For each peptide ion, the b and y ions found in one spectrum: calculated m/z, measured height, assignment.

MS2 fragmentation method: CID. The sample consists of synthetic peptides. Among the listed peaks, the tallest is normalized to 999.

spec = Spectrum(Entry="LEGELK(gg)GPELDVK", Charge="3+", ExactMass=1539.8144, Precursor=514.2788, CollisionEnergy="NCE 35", mz_values=[147.113, 243.134, 246.181, 300.155, 302.171, 350.697, 361.208, 379.208, 392.714, 421.224, 429.198, 469.751, 474.292, 500.277, 534.272, 542.282, 556.819, 590.814, 603.335, 621.340, 648.328, 649.851, 697.862, 700.388, 714.372, 757.409, 784.420, 841.441, 938.494], intensity_values=[10, 250, 160, 70, 10, 180, 50, 190, 70, 20, 90, 60, 80, 180, 20, 150, 190, 40, 40, 50, 180, 999, 50, 130, 180, 300, 100, 40, 10], assignment=["y1", "b2", "y2", "b3", "y5(2+)", "y6(2+)", "y3", "y7(2+)", "b6(2+)", "b7(2+)", "b4", "b8(2+)", "y4", "y8(2+)", "b9(2+)", "b5", "y9(2+)", "b10(2+)", "y5", "y10(2+)", "b11(2+)", "y11(2+)", "b12(2+)", "y6", "y12(2+)", "y7", "b6", "b7", "b8"])

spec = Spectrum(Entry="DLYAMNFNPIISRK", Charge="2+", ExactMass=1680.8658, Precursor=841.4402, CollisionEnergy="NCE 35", mz_values=[303.214, 390.246, 392.182, 414.259, 463.219, 487.793, 503.330, 544.814, 594.259, 610.334, 616.414, 645.853, 708.302, 713.467, 727.385, 768.387, 783.927, 827.510, 855.371, 969.413, 974.578, 1066.466, 1088.621, 1179.550, 1219.662, 1290.699, 1292.634, 1453.762, 1535.767], intensity_values=[30, 260, 270, 20, 250, 20, 200, 80, 100, 190, 60, 400, 70, 999, 569, 90, 739, 649, 140, 110, 549, 40, 829, 60, 480, 280, 80, 50, 70], assignment=["y2", "y3", "b3", "y7(2+)", "b4", "y8(2+)", "y4", "y9(2+)", "b5", "y10(2+)", "y5", "y11(2+)", "b6", "y6", "y12(2+)", "b13(2+)", "y13(2+)", "y7", "b7", "b8", "y8", "b9", "y9", "b10", "y10", "y11", "b11", "y12", "b13"])

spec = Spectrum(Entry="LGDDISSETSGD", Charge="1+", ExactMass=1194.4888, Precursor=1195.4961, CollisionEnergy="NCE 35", mz_values=[379.146, 401.167, 508.189, 514.251, 595.221, 601.283, 682.253, 688.315, 795.337, 817.357, 910.364, 918.405, 1005.437, 1025.391, 1062.459, 1082.412], intensity_values=[30, 100, 60, 180, 150, 140, 739, 130, 250, 999, 100, 559, 689, 50, 490, 80], assignment=["y4", "b4", "y5", "b5", "y6", "b6", "y7", "b7", "y8", "b8", "y9", "b9", "b10", "y10", "b11", "y11"])